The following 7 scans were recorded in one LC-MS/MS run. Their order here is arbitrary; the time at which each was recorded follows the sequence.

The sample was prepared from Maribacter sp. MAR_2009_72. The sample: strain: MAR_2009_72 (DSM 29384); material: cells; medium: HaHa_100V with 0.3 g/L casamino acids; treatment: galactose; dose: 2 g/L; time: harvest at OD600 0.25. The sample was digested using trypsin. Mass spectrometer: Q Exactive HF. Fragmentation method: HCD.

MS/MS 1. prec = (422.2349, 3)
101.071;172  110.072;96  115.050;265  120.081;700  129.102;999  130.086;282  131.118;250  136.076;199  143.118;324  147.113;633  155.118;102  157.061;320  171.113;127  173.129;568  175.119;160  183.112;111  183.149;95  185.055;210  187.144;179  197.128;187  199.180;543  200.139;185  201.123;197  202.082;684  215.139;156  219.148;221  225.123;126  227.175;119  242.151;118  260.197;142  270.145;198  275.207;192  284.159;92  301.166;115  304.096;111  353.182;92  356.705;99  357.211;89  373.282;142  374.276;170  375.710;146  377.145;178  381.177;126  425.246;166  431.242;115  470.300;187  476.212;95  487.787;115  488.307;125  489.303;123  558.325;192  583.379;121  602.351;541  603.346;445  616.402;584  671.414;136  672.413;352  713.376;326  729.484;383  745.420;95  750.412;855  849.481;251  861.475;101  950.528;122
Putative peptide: SNLTVFNDVKK
ID confidence: 99%
Peaks accounted for: {"y1": 147.113, "y2": 275.207, "y3": 374.276, "y4": 489.303, "y5": 603.346, "y6": 750.412, "y6^2": 375.710, "y7": 849.481, "y7^2": 425.246, "y8": 950.528, "b2": 202.082, "y1-H2O": 129.102, "y1-NH3": 130.086, "b2-NH3": 185.055, "internal-FND": 377.145, "internal-VFND": 476.212, "F immonium": 120.081}
tR = 33.0 min

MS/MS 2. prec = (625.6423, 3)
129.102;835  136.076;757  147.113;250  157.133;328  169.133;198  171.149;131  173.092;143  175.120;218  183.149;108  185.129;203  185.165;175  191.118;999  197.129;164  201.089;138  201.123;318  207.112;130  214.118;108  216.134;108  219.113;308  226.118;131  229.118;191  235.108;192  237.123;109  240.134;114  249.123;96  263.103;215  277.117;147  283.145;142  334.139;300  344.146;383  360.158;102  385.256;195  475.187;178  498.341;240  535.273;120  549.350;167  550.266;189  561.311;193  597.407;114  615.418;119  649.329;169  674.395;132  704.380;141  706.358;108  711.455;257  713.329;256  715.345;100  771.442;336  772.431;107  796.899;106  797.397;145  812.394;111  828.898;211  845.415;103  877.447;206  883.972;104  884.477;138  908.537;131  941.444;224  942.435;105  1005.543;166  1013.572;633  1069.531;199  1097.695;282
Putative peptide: AFDIDMIKEVYANM[Oxidation]AK
ID confidence: 99%
Peaks accounted for: {"y1": 147.113, "y5": 550.266, "y6": 713.329, "y7": 812.394, "y8": 941.444, "y9": 1069.531, "y9^2": 535.273, "y14^2": 828.898, "b2": 219.113, "b3": 334.139, "y1-H2O": 129.102, "y2-NH3": 201.123, "y6-CH4SO": 649.329, "y8-CH4SO": 877.447, "y9-CH4SO": 1005.543, "y14-CH4SO^2": 796.899, "a2": 191.118, "internal-DID": 344.146, "internal-IDM": 360.158, "internal-DIDM": 475.187, "Y immonium": 136.076, "y14-CH4SO^2 13C": 797.397}
tR = 67.1 min

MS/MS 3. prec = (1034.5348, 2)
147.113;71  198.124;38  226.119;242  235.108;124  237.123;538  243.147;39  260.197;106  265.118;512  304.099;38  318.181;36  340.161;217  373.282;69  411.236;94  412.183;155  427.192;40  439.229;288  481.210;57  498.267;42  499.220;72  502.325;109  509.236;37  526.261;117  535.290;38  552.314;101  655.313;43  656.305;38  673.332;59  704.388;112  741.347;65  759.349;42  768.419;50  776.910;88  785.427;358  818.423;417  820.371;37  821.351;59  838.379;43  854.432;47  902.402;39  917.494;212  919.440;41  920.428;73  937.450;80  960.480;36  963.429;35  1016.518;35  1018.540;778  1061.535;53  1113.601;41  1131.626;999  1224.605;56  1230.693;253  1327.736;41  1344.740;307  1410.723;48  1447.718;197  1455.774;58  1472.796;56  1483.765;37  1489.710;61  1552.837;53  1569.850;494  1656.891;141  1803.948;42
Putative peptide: TYFSPQNVITVNSDELLK
ID confidence: 99%
Peaks accounted for: {"y1": 147.113, "y2": 260.197, "y3": 373.282, "y4": 502.325, "y6": 704.388, "y7": 818.423, "y8": 917.494, "y9": 1018.540, "y10": 1131.626, "y11": 1230.693, "y12": 1344.740, "y13": 1472.796, "y14": 1569.850, "y14^2": 785.427, "y15": 1656.891, "y16": 1803.948, "b2": 265.118, "b3": 412.183, "b4": 499.220, "b7": 838.379, "b8": 937.450, "y13-NH3": 1455.774, "y14-NH3": 1552.837, "y14-NH3^2": 776.910, "b4-H2O": 481.210, "b7-H2O": 820.371, "b7-NH3": 821.351, "b8-H2O": 919.440, "a2": 237.123, "internal-PQ-CO": 198.124, "internal-PQ": 226.119, "internal-FS": 235.108, "internal-PQN": 340.161, "internal-SPQN": 427.192, "internal-PQNV": 439.229, "internal-PQNVI": 552.314}
tR = 66.7 min

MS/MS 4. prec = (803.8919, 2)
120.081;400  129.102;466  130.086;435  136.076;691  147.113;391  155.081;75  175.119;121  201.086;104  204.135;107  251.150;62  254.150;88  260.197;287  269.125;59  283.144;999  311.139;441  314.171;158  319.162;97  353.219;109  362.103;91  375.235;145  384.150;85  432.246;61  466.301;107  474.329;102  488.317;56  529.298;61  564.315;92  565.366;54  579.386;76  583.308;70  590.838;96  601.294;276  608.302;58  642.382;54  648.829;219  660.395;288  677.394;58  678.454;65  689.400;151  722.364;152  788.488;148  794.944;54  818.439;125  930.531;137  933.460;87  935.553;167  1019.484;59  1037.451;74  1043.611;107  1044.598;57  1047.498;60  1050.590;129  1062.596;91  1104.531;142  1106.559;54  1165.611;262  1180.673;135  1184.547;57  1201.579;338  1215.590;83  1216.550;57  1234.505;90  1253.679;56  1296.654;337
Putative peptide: YFMDDFKGETILK
ID confidence: 99%
Peaks accounted for: {"y1": 147.113, "y2": 260.197, "y4": 474.329, "y6": 660.395, "y7": 788.488, "y8": 935.553, "y9": 1050.590, "y10": 1165.611, "y10^2": 583.308, "y11": 1296.654, "y11^2": 648.829, "y12^2": 722.364, "b2": 311.139, "b10": 1234.505, "y1-H2O": 129.102, "y1-NH3": 130.086, "y6-H2O": 642.382, "a2": 283.144, "internal-MDD": 362.103, "F immonium": 120.081, "Y immonium": 136.076}
Apparently also in the isolation window: EALIHISNLALIDGK, 2+, precursor 803.96. Ions: b2 201.086, y2 204.135, b3 314.171, y3 319.162, y4 432.246, b5 564.315, b6 677.394, y9 930.531, y10 1043.611, b10 1062.596, y11 1180.673
tR = 61.6 min

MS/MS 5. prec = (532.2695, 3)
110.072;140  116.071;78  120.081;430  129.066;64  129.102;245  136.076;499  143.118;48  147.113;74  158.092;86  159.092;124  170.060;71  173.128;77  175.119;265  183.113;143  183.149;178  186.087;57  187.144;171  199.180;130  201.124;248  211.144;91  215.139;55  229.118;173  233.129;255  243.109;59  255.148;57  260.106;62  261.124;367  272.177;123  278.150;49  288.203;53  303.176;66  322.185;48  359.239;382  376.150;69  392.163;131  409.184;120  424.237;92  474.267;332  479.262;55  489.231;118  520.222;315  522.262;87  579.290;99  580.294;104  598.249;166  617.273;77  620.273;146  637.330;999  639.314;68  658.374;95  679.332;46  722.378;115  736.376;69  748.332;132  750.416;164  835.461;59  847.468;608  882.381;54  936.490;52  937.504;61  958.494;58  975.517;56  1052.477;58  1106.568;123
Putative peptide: LDPYMQPLYDALR
ID confidence: 99%
Peaks accounted for: {"y1": 175.119, "y2": 288.203, "y3": 359.239, "y4": 474.267, "y5": 637.330, "y6": 750.416, "y7": 847.468, "y7^2": 424.237, "y8": 975.517, "y9": 1106.568, "b2": 229.118, "b4": 489.231, "b5": 620.273, "b6": 748.332, "y1-NH3": 158.092, "y8-NH3": 958.494, "y8-H2O^2": 479.262, "a2": 201.124, "internal-PL-CO": 183.149, "internal-PL": 211.144, "internal-PY-CO": 233.129, "internal-MQ": 260.106, "internal-PY": 261.124, "internal-DPY": 376.150, "internal-PYM": 392.163, "internal-PYMQ": 520.222, "internal-PYMQP": 617.273, "Y immonium": 136.076}
tR = 71.0 min

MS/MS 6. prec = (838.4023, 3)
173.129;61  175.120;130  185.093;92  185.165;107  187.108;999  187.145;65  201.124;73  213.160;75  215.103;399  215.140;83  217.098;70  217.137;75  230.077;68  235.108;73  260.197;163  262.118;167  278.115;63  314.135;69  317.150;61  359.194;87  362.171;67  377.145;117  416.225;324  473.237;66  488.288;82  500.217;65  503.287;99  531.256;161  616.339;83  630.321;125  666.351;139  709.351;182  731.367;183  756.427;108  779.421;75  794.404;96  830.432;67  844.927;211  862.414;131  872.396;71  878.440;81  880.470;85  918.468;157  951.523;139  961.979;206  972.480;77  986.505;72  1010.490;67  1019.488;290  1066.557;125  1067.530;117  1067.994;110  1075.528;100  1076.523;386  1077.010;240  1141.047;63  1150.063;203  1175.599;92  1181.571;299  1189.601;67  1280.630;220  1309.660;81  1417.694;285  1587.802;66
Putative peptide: DVFNDSFTGIHVDDATLYNEIK
ID confidence: 99%
Peaks accounted for: {"y2": 260.197, "y4": 503.287, "y5": 666.351, "y6": 779.421, "y7": 880.470, "y8": 951.523, "y9": 1066.557, "y10": 1181.571, "y11": 1280.630, "y12": 1417.694, "y12^2": 709.351, "y14": 1587.802, "y14^2": 794.404, "y15^2": 844.927, "y16^2": 918.468, "y17^2": 961.979, "y18^2": 1019.488, "y19^2": 1076.523, "y20^2": 1150.063, "b2": 215.103, "b3": 362.171, "y18-H2O^2": 1010.490, "y19-NH3^2": 1067.994, "y20-H2O^2": 1141.047, "a2": 187.108, "internal-TL-CO": 187.145, "internal-TL": 215.140, "internal-SF-H2O": 217.098, "internal-ND": 230.077, "internal-SF": 235.108, "internal-FN": 262.118, "internal-YN": 278.115, "internal-FND": 377.145}
tR = 75.2 min

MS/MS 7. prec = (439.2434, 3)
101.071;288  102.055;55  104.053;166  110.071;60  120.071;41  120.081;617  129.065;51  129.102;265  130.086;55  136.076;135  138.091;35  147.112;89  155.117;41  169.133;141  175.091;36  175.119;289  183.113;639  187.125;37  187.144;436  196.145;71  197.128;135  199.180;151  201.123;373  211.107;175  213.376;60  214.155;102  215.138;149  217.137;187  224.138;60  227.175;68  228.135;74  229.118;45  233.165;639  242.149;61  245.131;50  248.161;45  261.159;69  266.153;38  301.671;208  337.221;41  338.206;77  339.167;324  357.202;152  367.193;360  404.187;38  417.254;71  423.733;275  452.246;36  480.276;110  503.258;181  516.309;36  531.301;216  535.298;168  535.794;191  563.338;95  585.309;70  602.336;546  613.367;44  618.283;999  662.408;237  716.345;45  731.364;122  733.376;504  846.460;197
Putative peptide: EVQLLMANNKR
ID confidence: 99%
Peaks accounted for: {"y1": 175.119, "y3": 417.254, "y4": 531.301, "y4^2": 266.153, "y5": 602.336, "y5^2": 301.671, "y6": 733.376, "y6^2": 367.193, "y7": 846.460, "y7^2": 423.733, "y8^2": 480.276, "b2": 229.118, "y5-NH3": 585.309, "y6-NH3": 716.345, "y9-NH3^2": 535.794, "b2-H2O": 211.107, "b3-H2O": 339.167, "b4-H2O": 452.246, "a1": 102.055, "a2": 201.123, "Q immonium": 101.071, "M immonium": 104.053}
tR = 32.6 min